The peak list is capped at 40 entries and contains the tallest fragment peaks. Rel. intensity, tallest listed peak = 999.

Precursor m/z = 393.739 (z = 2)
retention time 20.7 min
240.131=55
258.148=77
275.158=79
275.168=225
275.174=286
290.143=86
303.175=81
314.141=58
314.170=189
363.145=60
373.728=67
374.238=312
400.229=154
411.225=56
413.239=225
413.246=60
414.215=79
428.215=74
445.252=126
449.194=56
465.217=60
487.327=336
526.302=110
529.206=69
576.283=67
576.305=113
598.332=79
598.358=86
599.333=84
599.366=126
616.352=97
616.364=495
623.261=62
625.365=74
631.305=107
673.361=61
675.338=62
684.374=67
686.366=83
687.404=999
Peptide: VAQ(+0.98)IVKQ (confident, 99%)
Modifications: deamidation on Q3
Calculated mass: 785.4647 Da
Explained intensity: 53%
Bonds covered: 5 of 6
Measured neutral mass: 785.463 Da
Matched peaks: {"687.40": "y6", "616.36": "y5", "487.33": "y4", "374.24": "y3", "275.17": "y2", "413.24": "b4", "314.17": "internal-AQ(+0.98)I", "599.33": "y5-NH3", "258.15": "y2-NH3"}

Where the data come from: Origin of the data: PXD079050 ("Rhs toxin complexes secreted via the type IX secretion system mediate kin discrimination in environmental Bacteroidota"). The sample was sourced from Chryseobacterium nematophagum. Digestion enzyme: trypsin. Data were collected on timsTOF HT.